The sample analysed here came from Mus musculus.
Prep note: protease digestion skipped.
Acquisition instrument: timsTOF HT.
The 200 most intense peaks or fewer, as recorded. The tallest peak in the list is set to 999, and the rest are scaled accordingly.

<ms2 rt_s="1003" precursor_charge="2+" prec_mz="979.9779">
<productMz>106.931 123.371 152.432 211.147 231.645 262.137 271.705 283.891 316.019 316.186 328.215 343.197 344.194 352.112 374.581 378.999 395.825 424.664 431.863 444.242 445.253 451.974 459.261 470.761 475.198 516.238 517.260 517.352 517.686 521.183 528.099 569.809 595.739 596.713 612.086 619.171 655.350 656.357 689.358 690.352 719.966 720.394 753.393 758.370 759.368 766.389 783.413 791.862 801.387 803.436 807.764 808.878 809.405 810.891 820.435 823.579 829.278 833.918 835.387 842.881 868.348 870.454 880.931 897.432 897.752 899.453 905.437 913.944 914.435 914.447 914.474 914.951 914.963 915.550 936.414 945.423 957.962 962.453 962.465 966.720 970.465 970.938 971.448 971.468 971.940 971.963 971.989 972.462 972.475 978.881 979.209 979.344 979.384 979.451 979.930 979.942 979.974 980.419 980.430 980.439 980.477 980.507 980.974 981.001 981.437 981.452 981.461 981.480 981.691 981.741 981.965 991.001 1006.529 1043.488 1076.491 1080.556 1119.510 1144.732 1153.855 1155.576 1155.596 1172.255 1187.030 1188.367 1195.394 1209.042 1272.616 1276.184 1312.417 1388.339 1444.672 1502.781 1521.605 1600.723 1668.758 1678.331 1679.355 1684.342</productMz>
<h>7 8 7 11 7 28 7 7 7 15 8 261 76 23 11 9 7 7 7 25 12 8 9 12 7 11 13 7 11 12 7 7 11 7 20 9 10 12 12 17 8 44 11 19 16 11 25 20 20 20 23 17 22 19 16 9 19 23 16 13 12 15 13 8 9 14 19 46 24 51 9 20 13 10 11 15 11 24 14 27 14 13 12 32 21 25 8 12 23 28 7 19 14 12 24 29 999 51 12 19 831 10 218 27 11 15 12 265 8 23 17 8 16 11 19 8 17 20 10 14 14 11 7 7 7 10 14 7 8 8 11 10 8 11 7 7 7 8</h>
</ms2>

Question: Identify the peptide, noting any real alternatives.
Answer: TPGRVGSQGSDLDSSATPIN [near certain]

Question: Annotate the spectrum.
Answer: parent++ 979.974, y3 343.197, b19++ isotope 914.447, b19++ 913.944, parent-NH3++ 971.468, b8 783.413, parent-NH3++ isotope 971.963, y4 444.242, b19++ 2nd isotope 914.951, b16++ 758.370, b19-NH3++ 905.437, b17++ 808.878, y11 1119.510, y9-H2O 899.453, b12 1155.576, y18++ 880.931, y7 689.358, parent-NH3++ 2nd isotope 972.462, b15 1444.672, b8-NH3 766.389, b7 655.350

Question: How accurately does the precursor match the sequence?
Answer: The computed m/z is 979.9743; the error is therefore +3.6 ppm.

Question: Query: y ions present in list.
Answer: y3, y4, y7, y11 and y18.

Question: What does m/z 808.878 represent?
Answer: mz=808.878; ion=b17++; description=the first 17 residues (TPGRVGSQGSDLDSSAT), charge 2+